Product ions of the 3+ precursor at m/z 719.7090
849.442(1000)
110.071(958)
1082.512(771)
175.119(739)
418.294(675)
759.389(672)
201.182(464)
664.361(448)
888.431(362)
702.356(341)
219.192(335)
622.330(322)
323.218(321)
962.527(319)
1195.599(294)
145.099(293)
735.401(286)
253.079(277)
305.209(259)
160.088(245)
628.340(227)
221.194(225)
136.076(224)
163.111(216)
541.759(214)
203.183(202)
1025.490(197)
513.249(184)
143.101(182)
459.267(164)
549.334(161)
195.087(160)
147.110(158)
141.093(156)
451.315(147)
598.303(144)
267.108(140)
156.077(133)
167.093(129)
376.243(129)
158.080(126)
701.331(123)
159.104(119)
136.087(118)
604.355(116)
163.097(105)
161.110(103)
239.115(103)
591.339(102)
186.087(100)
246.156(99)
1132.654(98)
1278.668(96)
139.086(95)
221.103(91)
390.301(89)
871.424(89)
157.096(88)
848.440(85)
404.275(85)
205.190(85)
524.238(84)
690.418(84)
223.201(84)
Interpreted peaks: 175.12 is y(1) +R, 246.16 is y(2) +A, 459.27 is y(4) +NV, 622.33 is y(5) +Y, 759.39 is y(6) +H, 888.43 is y(7) +E, 1025.49 is y(8) +H, 513.25 is y(8)(2+), 1082.51 is y(9) +G, 541.76 is y(9)(2+), 1195.60 is y(10) +I, 598.30 is y(10)(2+), 418.29 is b(1) +(itraq8)-I, 549.33 is b(2) +M, 664.36 is b(3) +D, 735.40 is b(4) +A, 849.44 is b(5) +N, 962.53 is b(6) +I, 390.30 is a(1), 167.09 is int GH-CO, 186.09 is int AN, 195.09 is int GH, 239.12 is int HE-CO, 267.11 is int HE, 110.07 is immonium H, 136.08 is immonium Y
Candidates, best first:
* (itraq8)-IMDANIIGHEHYNVAR | 99%
Mods: an iTRAQ 8-plex tag on the N-terminus
Bonds covered: 14 of 15
Precursor neutral mass: 2156.105 Da
Residues whose order the peaks leave open: N13-V14

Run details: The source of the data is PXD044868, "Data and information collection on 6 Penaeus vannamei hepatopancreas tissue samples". The specimen is from Penaeus vannamei. Experimental condition: material: hepatopancreas; treatment: white spot syndrome virus infection; time: 12 h post infection. The protein sample was treated with trypsin for digestion. The mass spectrometer used for acquisition was Q Exactive HF.